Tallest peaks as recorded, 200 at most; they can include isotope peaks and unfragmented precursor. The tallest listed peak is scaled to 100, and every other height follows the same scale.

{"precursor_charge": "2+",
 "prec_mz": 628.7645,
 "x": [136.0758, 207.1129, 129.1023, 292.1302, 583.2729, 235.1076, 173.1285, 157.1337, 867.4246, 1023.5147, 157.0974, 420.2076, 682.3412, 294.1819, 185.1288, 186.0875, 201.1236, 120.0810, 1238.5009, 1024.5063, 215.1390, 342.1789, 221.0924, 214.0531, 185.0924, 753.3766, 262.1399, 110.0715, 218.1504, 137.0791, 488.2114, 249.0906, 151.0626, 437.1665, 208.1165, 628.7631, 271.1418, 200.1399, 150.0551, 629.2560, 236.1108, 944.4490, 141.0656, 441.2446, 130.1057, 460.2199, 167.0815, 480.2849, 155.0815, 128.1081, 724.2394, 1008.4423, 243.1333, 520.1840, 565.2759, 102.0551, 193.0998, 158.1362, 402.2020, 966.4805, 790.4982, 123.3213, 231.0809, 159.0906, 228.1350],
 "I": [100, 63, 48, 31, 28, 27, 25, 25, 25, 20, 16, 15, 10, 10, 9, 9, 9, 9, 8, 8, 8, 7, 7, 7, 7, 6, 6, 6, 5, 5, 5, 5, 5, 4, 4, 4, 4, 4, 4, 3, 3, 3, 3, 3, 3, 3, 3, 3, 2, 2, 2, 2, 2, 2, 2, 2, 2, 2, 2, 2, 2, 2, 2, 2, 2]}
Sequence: TM(+15.99)EDM(+15.99)HSVFK
Posterior probability: 85%
Mods: oxidation on M2 and oxidation on M5
Calculated monoisotopic mass: 1255.5213 Da
Precursor error: -5.5 ppm
Share of listed intensity explained: 16%
Cleavages seen: 3 of 9
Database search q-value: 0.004
Protein match: Aspartate ammonia-lyase (ansB, P26899)
Location: 166-175
Taxon: Bacillus subtilis
Precursor neutral mass: 1255.514 Da
Stretches of unproven order: T1-M2, E3-H6, S7-V8, F9-K10
Matched peaks:
ion	m/z
E immonium	102.06
H immonium	110.07
F immonium	120.08
y1-H2O	129.10
y1-H2O+i	130.11
b2-CH4SO	185.09
a2	221.09
b2-H2O	231.08
b2	249.09
y2	294.18
y4	480.28
y8-CH4SO	944.45
y8	1008.44

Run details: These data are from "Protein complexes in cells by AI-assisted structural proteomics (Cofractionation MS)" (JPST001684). Species: Bacillus subtilis subsp. subtilis str. 168. Experimental condition: strain: 168. Digestion enzyme: trypsin. Spectra from Q Exactive.